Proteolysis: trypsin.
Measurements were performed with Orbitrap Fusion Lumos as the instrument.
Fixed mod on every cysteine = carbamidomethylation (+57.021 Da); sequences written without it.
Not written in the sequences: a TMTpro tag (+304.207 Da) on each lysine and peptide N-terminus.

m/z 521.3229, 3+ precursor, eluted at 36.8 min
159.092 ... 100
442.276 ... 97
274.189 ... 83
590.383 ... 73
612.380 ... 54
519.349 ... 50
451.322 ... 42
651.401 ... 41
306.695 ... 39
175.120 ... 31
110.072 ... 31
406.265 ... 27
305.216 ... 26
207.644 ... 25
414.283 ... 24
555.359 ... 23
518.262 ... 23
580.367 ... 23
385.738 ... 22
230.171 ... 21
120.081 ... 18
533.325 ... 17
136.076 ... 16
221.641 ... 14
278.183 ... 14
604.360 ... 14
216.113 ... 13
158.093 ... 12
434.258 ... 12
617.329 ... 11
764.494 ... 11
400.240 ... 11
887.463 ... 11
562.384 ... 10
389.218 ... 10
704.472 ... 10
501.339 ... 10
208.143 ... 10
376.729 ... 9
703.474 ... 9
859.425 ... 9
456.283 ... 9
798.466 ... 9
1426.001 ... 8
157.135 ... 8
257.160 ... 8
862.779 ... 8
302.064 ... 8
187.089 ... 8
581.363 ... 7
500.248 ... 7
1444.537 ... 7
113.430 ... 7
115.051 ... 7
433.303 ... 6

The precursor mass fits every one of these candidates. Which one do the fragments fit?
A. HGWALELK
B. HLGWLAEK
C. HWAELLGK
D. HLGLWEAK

B
Looking at matched b and y ions, we get 3 for A, 12 for B, 3 for C and 9 for D.

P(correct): 0.90
Peaks accounted for: 110.072 (Imm-H); 159.092 (Imm-W); 221.641 (b1++); 278.183 (b2++); 305.216 (tag ion); 306.695 (b3++); 414.283 (a1+); 442.276 (b1+); 451.322 (y1+); 456.283 (b5++); 555.359 (b2+); 580.367 (y2+); 612.380 (b3+); 651.401 (y3+); 764.494 (y4+); 798.466 (b4+)